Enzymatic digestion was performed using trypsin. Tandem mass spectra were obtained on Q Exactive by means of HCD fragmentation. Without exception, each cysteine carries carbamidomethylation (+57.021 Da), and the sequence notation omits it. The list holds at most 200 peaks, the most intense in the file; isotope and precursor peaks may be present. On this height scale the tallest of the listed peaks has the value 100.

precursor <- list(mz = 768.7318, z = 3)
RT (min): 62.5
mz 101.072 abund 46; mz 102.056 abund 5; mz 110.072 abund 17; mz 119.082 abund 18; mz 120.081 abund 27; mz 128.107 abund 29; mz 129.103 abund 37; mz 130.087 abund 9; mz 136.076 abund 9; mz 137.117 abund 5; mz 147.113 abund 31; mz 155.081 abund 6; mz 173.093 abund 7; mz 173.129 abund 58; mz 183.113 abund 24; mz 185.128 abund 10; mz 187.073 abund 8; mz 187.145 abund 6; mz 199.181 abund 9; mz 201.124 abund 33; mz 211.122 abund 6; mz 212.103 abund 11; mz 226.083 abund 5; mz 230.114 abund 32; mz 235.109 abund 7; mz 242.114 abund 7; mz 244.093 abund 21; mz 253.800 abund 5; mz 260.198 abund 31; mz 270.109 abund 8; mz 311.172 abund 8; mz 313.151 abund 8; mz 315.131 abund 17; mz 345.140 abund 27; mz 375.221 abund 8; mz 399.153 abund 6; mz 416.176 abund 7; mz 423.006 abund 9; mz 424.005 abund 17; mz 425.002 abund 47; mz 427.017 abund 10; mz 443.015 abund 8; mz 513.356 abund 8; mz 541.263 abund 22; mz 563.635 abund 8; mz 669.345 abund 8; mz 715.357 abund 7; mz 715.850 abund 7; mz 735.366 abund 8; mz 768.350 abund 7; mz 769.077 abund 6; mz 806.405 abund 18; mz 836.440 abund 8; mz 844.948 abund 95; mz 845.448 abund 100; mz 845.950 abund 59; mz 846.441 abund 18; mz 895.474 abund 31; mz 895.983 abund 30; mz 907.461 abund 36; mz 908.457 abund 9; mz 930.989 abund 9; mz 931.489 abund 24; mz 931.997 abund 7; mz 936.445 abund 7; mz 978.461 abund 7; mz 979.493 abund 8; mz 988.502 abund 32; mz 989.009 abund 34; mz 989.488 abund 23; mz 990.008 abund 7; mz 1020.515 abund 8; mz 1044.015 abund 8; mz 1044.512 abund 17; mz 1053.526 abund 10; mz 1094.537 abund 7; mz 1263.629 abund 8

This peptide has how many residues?
It contains 22 residues.

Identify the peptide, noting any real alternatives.
VTQDATPGSALDKITASLCDLK (0.99)

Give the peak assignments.
147.113 (y(1)); 260.198 (y(2)); 375.221 (y(3)); 735.366 (y(6)); 806.405 (y(7)); 907.461 (y(8)); 844.948 (y(16) 2+); 895.474 (y(17) 2+); 930.989 (y(18) 2+); 988.502 (y(19) 2+); 201.124 (b(2)); 129.103 (y(1)-H2O); 130.087 (y(1)-NH3); 836.440 (y(16)-NH3 2+); 979.493 (y(19)-H2O 2+); 1044.015 (y(20)-NH3 2+); 1094.537 (y(21)-NH3 2+); 183.113 (b(2)-H2O); 311.172 (b(3)-H2O); 173.129 (a(2)); 155.081 (int. PG); 173.093 (int. AT); 185.128 (int. AL); 187.073 (int. DA); 212.103 (int. TQ-H2O); 230.114 (int. TQ); 242.114 (int. PGS); 244.093 (int. QD); 313.151 (int. PGSA); 315.131 (int. QDA); 345.140 (int. TQD); 416.176 (int. TQDA); 541.263 (int. PGSALD); 101.072 (Imm-Q); 845.448 (y(16) 2+ isotope); 845.950 (y(16) 2+ 2nd isotope); 895.983 (y(17) 2+ isotope); 908.457 (y(8) isotope); 989.009 (y(19) 2+ isotope); 1044.512 (y(20)-NH3 2+ isotope)

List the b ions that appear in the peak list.
b2.

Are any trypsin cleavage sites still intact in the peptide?
Uncut after K13; total 1.